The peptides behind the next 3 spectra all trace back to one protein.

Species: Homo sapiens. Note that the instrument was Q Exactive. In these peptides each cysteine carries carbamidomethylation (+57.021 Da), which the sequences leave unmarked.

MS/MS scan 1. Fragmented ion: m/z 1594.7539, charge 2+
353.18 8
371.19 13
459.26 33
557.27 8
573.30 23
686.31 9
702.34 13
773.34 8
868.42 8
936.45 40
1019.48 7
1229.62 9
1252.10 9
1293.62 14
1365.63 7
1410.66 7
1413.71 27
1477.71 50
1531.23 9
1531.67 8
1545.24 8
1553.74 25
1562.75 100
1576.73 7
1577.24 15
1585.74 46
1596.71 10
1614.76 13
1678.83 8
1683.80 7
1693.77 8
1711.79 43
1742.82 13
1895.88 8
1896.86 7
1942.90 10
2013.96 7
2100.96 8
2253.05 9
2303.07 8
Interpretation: EIQWESLTTSAAEGAHPSPLM[Oxidation]PHENPASGK
How sure: 0.99
Interpreted peaks:
353.18 8 b3-H2O
371.19 13 b3
459.26 33 y5
557.27 8 b4
573.30 23 y6
686.31 9 b5
702.34 13 y7
773.34 8 b6
868.42 8 b7-H2O
936.45 40 y9
1019.48 7 y10-CH4SO
1229.62 9 y12-CH4SO
1252.10 9 y25^2
1293.62 14 y12
1365.63 7 b25^2
1410.66 7 ?
1413.71 27 y14-CH4SO
1477.71 50 y14
1531.23 9 ?
1531.67 8 ?
1545.24 8 ?
1553.74 25 ?
1562.75 100 precursor-CH4SO^2
1576.73 7 ?
1577.24 15 ?
1585.74 46 precursor-H2O^2
1596.71 10 ?
1614.76 13 y15
1678.83 8 y17-CH4SO
1683.80 7 a16
1693.77 8 b16-H2O
1711.79 43 b16
1742.82 13 y17
1895.88 8 b18
1896.86 7 b18 M+1
1942.90 10 y19
2013.96 7 ?
2100.96 8 y21
2253.05 9 b21
2303.07 8 y23

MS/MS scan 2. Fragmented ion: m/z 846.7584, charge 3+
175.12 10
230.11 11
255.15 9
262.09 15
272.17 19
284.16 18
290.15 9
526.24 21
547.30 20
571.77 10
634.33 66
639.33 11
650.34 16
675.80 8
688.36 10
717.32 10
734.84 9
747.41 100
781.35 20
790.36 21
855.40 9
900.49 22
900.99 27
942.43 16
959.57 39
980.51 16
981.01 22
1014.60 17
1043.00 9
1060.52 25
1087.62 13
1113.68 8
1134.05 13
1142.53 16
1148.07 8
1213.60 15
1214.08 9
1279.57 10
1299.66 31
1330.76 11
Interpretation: LGTFCCPTRDAATQLVLSFQPR
How sure: 0.99
Interpreted peaks:
175.12 10 y1
230.11 11 TQ internal
255.15 9 y2-NH3
262.09 15 ?
272.17 19 y2
284.16 18 ?
290.15 9 ?
526.24 21 ?
547.30 20 y4
571.77 10 ?
634.33 66 y5
639.33 11 ?
650.34 16 ?
675.80 8 b12^2
688.36 10 ?
717.32 10 b13-H2O^2
734.84 9 ?
747.41 100 y6
781.35 20 b14-H2O^2
790.36 21 b14^2
855.40 9 ?
900.49 22 y16^2
900.99 27 y16^2 M+1
942.43 16 ?
959.57 39 y8
980.51 16 y17^2
981.01 22 y17^2 M+1
1014.60 17 ?
1043.00 9 ?
1060.52 25 y18^2
1087.62 13 y9
1113.68 8 ?
1134.05 13 b20^2
1142.53 16 ?
1148.07 8 ?
1213.60 15 ?
1214.08 9 ?
1279.57 10 b11
1299.66 31 ?
1330.76 11 y12

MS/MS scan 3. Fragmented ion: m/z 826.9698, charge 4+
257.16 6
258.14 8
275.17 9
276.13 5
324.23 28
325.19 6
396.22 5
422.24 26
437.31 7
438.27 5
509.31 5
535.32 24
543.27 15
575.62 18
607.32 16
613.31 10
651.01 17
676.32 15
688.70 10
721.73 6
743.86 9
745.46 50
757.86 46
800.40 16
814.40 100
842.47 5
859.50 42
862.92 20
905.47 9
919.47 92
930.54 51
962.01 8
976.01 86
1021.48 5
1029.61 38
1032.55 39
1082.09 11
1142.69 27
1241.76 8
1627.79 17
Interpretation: GLDHAIPHYVTM[Oxidation]YLPLLLVLVANPILFQK
How sure: 0.99
Interpreted peaks:
257.16 6 y2-H2O
258.14 8 a3
275.17 9 y2
276.13 5 FQ internal
324.23 28 LPL internal
325.19 6 NPI internal
396.22 5 ANPI internal
422.24 26 y3
437.31 7 LPLL internal
438.27 5 NPIL internal
509.31 5 ?
535.32 24 y4
543.27 15 b14^3
575.62 18 b15^3
607.32 16 b6
613.31 10 b16^3
651.01 17 b17^3
676.32 15 b12^2
688.70 10 b18^3
721.73 6 b19^3
743.86 9 ?
745.46 50 y6
757.86 46 b13^2
800.40 16 ?
814.40 100 b14^2
842.47 5 y7-NH3
859.50 42 y7
862.92 20 b15^2
905.47 9 ?
919.47 92 b16^2
930.54 51 y8
962.01 8 ?
976.01 86 b17^2
1021.48 5 ?
1029.61 38 y9
1032.55 39 b18^2
1082.09 11 b19^2
1142.69 27 y10
1241.76 8 y11
1627.79 17 b14

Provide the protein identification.
G-protein coupled receptor 143 (GPR143, P51810).

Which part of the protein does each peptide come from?
LGTFCCPTRDAATQLVLSFQPR (6-27), GLDHAIPHYVTMYLPLLLVLVANPILFQK (187-215), EIQWESLTTSAAEGAHPSPLMPHENPASGK (326-355).

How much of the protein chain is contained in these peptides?
Of the 404 residues in the protein, the peptides cover 81, or 20%.